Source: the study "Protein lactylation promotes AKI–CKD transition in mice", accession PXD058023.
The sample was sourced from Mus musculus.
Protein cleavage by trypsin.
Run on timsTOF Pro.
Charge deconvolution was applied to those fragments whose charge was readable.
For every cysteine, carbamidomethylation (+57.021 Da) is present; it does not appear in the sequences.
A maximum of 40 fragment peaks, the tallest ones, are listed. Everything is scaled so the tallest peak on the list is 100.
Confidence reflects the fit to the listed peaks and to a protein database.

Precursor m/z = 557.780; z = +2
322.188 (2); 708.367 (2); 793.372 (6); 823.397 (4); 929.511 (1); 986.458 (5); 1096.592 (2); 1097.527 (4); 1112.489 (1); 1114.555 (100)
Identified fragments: 322.19: y2, 708.37: y5, 823.40: y6, 986.46: y7, 793.37: b6, 1114.56: precursor
Candidate: KYDGK[hydroxyisobutyryl]DFR
Match confidence: outside chance, 35%
Competing matches: -
Neutral mass: 1113.545 Da